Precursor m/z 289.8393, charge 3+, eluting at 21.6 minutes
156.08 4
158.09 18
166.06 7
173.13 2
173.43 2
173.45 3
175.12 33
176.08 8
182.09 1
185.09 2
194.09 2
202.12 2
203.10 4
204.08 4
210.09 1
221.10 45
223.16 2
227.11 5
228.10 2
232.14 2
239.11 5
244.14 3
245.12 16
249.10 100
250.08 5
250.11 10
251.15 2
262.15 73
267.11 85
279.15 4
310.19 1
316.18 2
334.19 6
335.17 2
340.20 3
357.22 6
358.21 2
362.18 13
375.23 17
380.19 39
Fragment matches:
- y1 +R, 175.12
- y2 +S, 262.15
- y3 +L, 375.23
- b2 +EH, 267.11
- b3 +I, 380.19
- y1-NH3, 158.09
- y2-H2O, 244.14
- y2-NH3, 245.12
- y3-H2O, 357.22
- b2-H2O, 249.10
- b3-H2O, 362.18
- a2, 239.11
- internal HI-CO, 223.16
- internal HI, 251.15
ID: EHILLSR - very strong, 98%
Modified residues: none | Formula: C38H66N12O11 | Monoisotopic mass: 866.4974 Da | Backbone bonds with an ion: 5 of 6 | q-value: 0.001 | Taxon: Clostridioides difficile

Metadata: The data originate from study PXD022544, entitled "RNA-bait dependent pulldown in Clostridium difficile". Sample species: Clostridioides difficile 630. The sample: strain: 630; material: cell lysate; extract: RNA-bait pull-down eluate (streptavidin beads). Proteins were proteolysed with trypsin. Note that the data were acquired on Orbitrap Fusion with HCD fragmentation.